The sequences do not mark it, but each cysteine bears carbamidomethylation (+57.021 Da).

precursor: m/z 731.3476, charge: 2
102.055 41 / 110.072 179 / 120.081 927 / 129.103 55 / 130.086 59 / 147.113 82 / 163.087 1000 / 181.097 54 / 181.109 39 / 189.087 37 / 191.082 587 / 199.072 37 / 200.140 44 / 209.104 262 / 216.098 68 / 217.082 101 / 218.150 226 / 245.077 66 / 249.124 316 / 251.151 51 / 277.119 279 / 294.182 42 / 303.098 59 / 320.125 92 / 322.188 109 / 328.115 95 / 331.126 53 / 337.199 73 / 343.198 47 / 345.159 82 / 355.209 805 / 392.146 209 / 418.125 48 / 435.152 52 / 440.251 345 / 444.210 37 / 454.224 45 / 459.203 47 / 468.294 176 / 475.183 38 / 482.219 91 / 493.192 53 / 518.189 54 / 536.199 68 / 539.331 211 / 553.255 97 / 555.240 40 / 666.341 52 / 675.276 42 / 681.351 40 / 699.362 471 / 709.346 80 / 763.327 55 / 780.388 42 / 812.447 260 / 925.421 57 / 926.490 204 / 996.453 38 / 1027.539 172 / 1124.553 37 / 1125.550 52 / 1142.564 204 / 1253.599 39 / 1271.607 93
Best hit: (+43.01)-FEDTNLCAIHAK (confidence 99%)
Mods: carbamylation on the N-terminus
Molecular formula: C62H96N18O21S
Intensity explained: 77%
Backbone bonds with an ion: 11 of 11
Measured neutral mass: 1460.681 Da
Order not fixed by the main ion series: none
Peak assignments: 102.055 = imm(E) | 110.072 = imm(H) | 120.081 = imm(F) | 129.103 = y1-H2O | 130.086 = y1-NH3 | 147.113 = y1 | 163.087 = a1 | 181.109 = internal-HA-CO | 189.087 = internal-DT-CO | 191.082 = b1 | 199.072 = internal-DT-H2O | 200.140 = y2-H2O | 209.104 = internal-HA | 216.098 = internal-TN | 217.082 = internal-DT | 218.150 = y2 | 245.077 = internal-ED | 251.151 = internal-IH | 320.125 = b2 | 322.188 = internal-AIH | 331.126 = internal-DTN | 337.199 = y3-H2O | 345.159 = internal-LCA | 355.209 = y3 | 435.152 = b3 | 444.210 = internal-DTNL | 459.203 = internal-NLCA | 468.294 = y4 | 482.219 = internal-CAIH | 518.189 = b4-H2O | 536.199 = b4 | 539.331 = y5 | 699.362 = y6 | 763.327 = b6 | 812.447 = y7 | 926.490 = y8 | 1027.539 = y9 | 1124.553 = y10-H2O | 1142.564 = y10 | 1253.599 = y11-H2O | 1271.607 = y11

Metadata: The sample was sourced from Homo sapiens. Recorded for this sample: clinical group: histologically normal; time: adult; material: esophagus; extract: basic reversed-phase peptide fractionation; method: basic reversed-phase fractionation, LTQ Orbitrap Velos; fraction: 03. MS/MS fragmentation: HCD.